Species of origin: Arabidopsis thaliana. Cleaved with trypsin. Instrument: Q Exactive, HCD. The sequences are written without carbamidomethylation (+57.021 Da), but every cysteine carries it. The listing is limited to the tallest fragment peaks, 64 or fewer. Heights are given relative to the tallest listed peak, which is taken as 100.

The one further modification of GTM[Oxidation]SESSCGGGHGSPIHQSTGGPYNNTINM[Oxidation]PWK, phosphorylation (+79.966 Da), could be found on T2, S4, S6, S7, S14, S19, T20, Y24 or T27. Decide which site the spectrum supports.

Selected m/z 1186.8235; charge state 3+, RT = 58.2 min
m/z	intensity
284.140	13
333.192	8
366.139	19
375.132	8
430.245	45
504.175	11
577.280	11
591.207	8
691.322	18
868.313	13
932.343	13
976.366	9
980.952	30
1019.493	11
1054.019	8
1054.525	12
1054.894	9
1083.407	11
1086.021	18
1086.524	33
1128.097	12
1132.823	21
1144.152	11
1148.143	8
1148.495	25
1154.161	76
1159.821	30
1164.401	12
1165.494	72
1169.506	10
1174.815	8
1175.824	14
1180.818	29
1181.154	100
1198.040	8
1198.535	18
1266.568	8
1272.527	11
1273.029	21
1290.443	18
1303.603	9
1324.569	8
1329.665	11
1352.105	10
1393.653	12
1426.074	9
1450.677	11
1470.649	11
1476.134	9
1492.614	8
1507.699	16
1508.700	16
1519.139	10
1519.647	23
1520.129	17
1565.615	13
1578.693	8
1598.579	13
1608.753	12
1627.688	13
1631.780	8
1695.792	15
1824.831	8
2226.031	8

The site turns out to be S14: GTM[Oxidation]SESSCGGGHGS[Phospho]PIHQSTGGPYNNTINM[Oxidation]PWK. y_17++ at 980.952, y_19++ at 1086.021 and y_15 at 1695.792 can be explained by S14 but not by S19. Evidence: y_17++ at 980.952, y_19++ at 1086.021 and y_15 at 1695.792. Fits S14. Does not fit T20. ion(s): b_12 at 1164.401, y_22++ at 1266.568 and y_25++ at 1352.105 | fits: S14 | does not fit: S7.

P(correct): 0.99
Interpreted peaks:
int. PW	284.140
y_2	333.192
b_4-H2O	375.132
y_3	430.245
b_5-H2O	504.175
y_4	577.280
b_6-H2O	591.207
y_5	691.322
b_17++	868.313
b_18++	932.343
y_17++	980.952
y_8	1019.493
y_19-CH4SO++	1054.019
y_19-CH4SO++ isotope	1054.525
b_21++	1054.894
b_22++	1083.407
y_19++	1086.021
y_19++ isotope	1086.524
p-H3PO4+++	1154.161
b_12	1164.401
p-CH4SO+++	1165.494
p-H2O+++	1180.818
p-NH3+++	1181.154
y_21++	1198.040
y_21++ isotope	1198.535
y_22++	1266.568
b_14-H3PO4	1290.443
y_11-CH4SO	1329.665
y_25++	1352.105
y_11	1393.653
b_28-NH3++	1426.074
y_12	1450.677
y_13	1507.699
y_13 isotope	1508.700
y_28++	1519.139
y_28++ isotope	1519.647
b_16	1598.579
y_14	1608.753
y_15-CH4SO	1631.780
y_15	1695.792